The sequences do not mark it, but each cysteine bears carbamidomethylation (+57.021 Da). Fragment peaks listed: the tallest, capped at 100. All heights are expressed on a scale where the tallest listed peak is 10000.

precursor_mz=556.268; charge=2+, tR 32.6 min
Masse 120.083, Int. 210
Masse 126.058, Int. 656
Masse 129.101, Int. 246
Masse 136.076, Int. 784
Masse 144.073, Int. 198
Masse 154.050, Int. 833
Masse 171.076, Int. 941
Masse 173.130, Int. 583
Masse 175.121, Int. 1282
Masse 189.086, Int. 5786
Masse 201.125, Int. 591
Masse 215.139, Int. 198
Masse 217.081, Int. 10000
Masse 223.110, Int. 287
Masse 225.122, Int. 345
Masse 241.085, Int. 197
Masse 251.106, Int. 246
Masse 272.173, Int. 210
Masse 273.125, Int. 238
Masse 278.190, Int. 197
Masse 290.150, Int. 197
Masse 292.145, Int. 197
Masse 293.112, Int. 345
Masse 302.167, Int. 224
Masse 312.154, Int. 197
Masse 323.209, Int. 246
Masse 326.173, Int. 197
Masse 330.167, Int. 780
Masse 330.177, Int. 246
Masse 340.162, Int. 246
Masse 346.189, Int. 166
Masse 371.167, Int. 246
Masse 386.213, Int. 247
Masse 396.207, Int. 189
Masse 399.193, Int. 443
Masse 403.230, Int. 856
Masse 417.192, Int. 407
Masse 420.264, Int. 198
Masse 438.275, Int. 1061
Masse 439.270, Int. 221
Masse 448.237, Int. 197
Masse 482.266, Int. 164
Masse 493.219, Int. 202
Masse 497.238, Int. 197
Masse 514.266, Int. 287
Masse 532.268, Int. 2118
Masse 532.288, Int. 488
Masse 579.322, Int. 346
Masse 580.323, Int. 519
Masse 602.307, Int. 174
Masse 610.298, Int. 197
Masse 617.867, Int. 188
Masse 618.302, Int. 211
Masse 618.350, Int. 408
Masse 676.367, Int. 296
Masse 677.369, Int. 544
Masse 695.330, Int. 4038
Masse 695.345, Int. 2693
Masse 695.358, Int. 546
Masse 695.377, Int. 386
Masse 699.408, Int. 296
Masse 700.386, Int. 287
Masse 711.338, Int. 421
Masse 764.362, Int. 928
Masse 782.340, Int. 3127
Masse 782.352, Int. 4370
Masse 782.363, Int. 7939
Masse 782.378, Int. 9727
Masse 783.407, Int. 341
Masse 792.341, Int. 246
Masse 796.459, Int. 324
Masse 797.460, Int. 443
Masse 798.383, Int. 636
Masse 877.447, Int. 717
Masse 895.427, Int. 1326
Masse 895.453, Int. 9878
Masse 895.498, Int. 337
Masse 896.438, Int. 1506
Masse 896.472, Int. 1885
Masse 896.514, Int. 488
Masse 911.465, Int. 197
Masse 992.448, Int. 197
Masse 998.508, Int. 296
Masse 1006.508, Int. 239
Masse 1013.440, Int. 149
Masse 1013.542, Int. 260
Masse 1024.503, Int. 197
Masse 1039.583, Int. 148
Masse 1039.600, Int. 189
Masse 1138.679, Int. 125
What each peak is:
mz,ion
175.121,y1+
290.150,y2+
403.230,y3+
532.268,y4+
695.330,y5+
782.363,y6+
895.453,y7+
448.237,y7++
1024.503,y8+
217.081,b2+
330.167,b3+
417.192,b4+
273.125,y2-NH3+
514.266,y4-H2O+
764.362,y6-H2O+
877.447,y7-H2O+
312.154,b3-H2O+
399.193,b4-H2O+
189.086,a2+
302.167,a3+
173.130,int LS-CO
201.125,int LS
293.112,int YE
136.076,immonium Y
Putative peptide: SELSYELDR
Estimated confidence: 99%
Runners-up: -
PTMs: none; Elemental formula: C47H74N12O19; Monoisotopic mass: 1110.5193 Da; Matched intensity: 53%; Bond coverage: 8 of 8; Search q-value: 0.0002; Neutral mass: 1110.521 Da; Stretches of unproven order: none

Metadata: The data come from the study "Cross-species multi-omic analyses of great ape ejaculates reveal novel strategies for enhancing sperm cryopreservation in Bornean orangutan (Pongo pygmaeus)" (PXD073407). Organisms in this study: Pan troglodytes and Pongo pygmaeus. Sample conditions: material: sperm cells. Proteolysis: trypsin. The instrument in this experiment was Orbitrap Fusion.